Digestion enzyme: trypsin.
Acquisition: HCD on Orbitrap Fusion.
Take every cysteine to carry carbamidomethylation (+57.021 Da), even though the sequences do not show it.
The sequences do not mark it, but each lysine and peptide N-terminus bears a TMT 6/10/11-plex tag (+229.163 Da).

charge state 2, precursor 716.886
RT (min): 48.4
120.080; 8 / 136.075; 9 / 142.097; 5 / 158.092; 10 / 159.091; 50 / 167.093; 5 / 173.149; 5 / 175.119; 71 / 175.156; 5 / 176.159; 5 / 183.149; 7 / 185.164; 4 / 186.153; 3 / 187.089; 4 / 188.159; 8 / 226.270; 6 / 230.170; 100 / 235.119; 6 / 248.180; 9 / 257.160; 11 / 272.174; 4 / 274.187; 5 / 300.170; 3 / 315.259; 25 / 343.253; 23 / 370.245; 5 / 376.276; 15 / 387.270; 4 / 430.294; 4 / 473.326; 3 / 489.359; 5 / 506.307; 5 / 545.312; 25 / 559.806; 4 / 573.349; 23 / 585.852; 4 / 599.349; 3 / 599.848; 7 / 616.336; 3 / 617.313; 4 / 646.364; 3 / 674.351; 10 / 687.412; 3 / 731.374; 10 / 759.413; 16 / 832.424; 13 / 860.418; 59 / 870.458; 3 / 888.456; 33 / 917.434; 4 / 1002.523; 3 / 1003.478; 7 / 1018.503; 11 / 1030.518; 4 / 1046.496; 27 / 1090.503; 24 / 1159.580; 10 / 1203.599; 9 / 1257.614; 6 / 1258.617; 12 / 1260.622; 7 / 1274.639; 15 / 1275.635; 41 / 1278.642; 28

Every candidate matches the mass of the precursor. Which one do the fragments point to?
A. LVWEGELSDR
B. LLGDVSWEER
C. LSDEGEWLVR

C
b and y ions with a match: 3 for A, 3 for B and 14 for C.

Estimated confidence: firm
Peak annotations: y1 (175.119), y2 (274.187), y3 (387.270), y4 (573.349), y6 (759.413), y7 (888.456), y8 (1003.478), b1 (343.253), b3 (545.312), b4 (674.351), b5 (731.374), b6 (860.418), b7 (1046.496), b8 (1159.580), y1-NH3 (158.092), y2-NH3 (257.160), y3-NH3 (370.245), a1 (315.259), a6 (832.424), a7 (1018.503), WL-CO internal (272.174), WL internal (300.170), imm W (159.091), tag ion (230.170)